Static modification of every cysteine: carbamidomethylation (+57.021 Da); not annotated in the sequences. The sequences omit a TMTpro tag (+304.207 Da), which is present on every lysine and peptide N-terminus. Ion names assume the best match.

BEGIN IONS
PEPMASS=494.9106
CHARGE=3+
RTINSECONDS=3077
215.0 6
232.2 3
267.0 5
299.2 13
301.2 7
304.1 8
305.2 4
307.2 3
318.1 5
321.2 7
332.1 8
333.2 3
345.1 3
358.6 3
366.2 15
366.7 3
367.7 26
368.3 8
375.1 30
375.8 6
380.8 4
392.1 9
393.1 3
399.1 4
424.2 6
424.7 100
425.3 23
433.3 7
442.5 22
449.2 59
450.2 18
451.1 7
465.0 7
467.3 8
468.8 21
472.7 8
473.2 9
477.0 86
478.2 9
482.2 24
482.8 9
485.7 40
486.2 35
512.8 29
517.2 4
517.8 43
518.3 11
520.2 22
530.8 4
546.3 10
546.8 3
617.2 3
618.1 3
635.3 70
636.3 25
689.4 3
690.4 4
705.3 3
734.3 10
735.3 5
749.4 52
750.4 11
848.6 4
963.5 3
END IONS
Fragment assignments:
232.2 y2 +GR
392.1 y3 +C
449.2 y4 +G
520.2 y5 +A
635.3 y6 +D
318.1 y6++
734.3 y7 +V
367.7 y7++
424.2 y8++ +L
749.4 b4
848.6 b5 +V
963.5 b6 +D
482.2 b6++
517.8 b7++ +A
546.3 b8++ +G
473.2 b6-H2O++
375.1 y3-NH3 or b4++
393.1 y3 M+1
450.2 y4 M+1
735.3 y7 M+1
750.4 b4 M+1
Top candidate: DDTLVDAGCGR
Probability correct: 99%
Could also be: none
Modifications: only the fixed ones
Chemical formula: C53[13C]7H100N16[15N]2O23S
Error: -0.4 ppm
Bond coverage: 7 of 10
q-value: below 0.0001
Source protein: Geranyl diphosphate 2-C-methyltransferase (KY5_0685, A0A291Q2F3)
Taxon: Streptomyces formicae
Order not fixed by the main ion series: D1-T3, G10-R11

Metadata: The sample analysed here came from Streptomyces formicae. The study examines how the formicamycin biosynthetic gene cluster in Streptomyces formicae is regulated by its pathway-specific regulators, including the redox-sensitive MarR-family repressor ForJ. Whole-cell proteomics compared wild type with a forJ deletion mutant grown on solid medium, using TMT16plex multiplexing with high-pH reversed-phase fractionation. The enzyme used for digestion was trypsin. Spectra from Orbitrap Eclipse, fragmentation method CID. Low-resolution MS/MS; allow 0.5 m/z on fragment masses.